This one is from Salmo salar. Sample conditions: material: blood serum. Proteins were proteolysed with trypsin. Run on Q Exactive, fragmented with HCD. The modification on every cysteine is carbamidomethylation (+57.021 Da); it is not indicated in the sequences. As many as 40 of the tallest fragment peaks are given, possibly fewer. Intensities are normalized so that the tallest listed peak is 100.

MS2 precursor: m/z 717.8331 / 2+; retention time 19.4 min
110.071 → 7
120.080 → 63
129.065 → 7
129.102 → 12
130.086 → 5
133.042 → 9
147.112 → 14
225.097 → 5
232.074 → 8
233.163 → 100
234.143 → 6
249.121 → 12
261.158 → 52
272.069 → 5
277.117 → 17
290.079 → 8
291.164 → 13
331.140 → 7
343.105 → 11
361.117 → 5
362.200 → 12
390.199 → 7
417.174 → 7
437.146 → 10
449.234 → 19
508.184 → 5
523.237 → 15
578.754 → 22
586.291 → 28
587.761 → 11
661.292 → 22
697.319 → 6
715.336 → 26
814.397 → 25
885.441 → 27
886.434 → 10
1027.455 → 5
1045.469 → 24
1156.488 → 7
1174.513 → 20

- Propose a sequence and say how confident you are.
  IFECAVEHSAGSK 90%

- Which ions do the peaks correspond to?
  y1+ at 147.112, y2+ at 234.143, y3+ at 291.164, y4+ at 362.200, y5+ at 449.234, y6+ at 586.291, y7+ at 715.336, y8+ at 814.397, y9+ at 885.441, y10+ at 1045.469, y10++ at 523.237, y11+ at 1174.513, y11++ at 587.761, y12++ at 661.292, b2+ at 261.158, b3+ at 390.199, y1-H2O+ at 129.102, y1-NH3+ at 130.086, y7-H2O+ at 697.319, y10-H2O+ at 1027.455, y11-H2O+ at 1156.488, y11-H2O++ at 578.754, a2+ at 233.163, int AG at 129.065, int HS at 225.097, int CA at 232.074, int FE-CO at 249.121, int EC-H2O at 272.069, int FE at 277.117, int EC at 290.079, int CAV at 331.140, int ECA-H2O at 343.105, int ECA at 361.117, int FEC at 437.146, int FECA at 508.184, imm(H) at 110.071, imm(F) at 120.080, imm(C(cam)) at 133.042

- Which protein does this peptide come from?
  LOW QUALITY PROTEIN: uncharacterized protein (LOC106601675, A0ABM3EK03), residues 214 to 226; number of other genes with the same peptide: 2.

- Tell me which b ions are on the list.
  b2 and b3.

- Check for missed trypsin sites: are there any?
  No.